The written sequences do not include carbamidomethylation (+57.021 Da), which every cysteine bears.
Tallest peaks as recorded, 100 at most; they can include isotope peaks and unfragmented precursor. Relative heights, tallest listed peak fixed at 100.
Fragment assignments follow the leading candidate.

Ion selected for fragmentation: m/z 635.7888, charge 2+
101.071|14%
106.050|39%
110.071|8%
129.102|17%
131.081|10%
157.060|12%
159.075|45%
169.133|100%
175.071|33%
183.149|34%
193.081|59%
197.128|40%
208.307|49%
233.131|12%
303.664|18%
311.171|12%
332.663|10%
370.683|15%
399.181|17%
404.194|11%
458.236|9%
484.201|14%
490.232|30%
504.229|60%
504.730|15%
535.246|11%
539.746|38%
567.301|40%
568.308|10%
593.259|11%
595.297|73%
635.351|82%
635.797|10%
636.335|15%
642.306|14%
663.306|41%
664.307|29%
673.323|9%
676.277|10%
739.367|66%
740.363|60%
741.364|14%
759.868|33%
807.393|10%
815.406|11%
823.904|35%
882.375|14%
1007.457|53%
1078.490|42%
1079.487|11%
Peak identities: 106.050 [y1]; 193.081 [y2]; 676.277 [y7]; 197.128 [b2]; 311.171 [b3]; 458.236 [b4]; 595.297 [b5]; 404.194 [b7(2+)]; 1007.457 [b9]; 504.229 [b9(2+)]; 1078.490 [b10]; 539.746 [b10(2+)]; 175.071 [y2-18]; 169.133 [a2]; 567.301 [a5]; 131.081 [int AS-28]; 159.075 [int AS]; 484.201 [int PDAEA]; 110.071 [H immonium]; 504.730 [b9(2+) isotope]; 568.308 [a5 isotope]; 1079.487 [b10 isotope]
Peptide call: PVNFHPDAEASS, confident
Elemental formula: C55H79N15O20
Mass error: +0.4 ppm
Intensity explained: 51%
Bonds covered: 8 of 11
Source protein: RNA-binding protein Hfq (hfq, C9VZZ5)
Measured neutral mass: 1269.563 Da
Stretches of unproven order: P1-V2, P6-D7, A8-E9

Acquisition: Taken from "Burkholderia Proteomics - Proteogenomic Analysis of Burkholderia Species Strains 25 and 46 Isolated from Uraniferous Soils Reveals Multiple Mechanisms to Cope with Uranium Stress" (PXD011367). Source species: Burkholderia sp. H5.7(2011). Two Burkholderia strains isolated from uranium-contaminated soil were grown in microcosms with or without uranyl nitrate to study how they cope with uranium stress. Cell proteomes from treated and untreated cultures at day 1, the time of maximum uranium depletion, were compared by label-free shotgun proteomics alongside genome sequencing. Digestion of the proteins employed trypsin. The spectra were recorded on Q Exactive.